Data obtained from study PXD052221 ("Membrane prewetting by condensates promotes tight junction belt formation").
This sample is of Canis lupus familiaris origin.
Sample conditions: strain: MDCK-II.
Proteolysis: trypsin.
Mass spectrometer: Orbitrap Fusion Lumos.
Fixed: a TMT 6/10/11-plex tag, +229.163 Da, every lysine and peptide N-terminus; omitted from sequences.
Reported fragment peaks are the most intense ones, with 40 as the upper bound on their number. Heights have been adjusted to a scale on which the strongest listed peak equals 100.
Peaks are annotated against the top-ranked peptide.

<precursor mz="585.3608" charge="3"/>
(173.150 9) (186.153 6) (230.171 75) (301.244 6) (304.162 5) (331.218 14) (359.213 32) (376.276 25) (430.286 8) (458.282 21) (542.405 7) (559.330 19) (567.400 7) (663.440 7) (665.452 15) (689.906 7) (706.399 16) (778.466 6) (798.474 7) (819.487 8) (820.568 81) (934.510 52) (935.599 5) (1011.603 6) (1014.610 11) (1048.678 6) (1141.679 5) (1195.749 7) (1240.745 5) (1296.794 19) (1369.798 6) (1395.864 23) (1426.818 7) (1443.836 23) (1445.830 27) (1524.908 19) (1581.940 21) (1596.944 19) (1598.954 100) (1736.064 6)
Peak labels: [(230.17, "whole tag"), (331.22, "a1"), (359.21, "b1"), (376.28, "y1"), (430.29, "a2"), (458.28, "b2"), (559.33, "b3"), (689.91, "b8^2"), (706.40, "b4"), (819.49, "b5"), (820.57, "y3"), (934.51, "b6"), (935.60, "y4"), (1048.68, "y5"), (1195.75, "y6"), (1296.79, "y7"), (1395.86, "y8")]
Best match: EVTFLDSKK (prob. 99%)
Mods: only the fixed ones
Precursor error: +0.7 ppm
Measured neutral mass: 1753.061 Da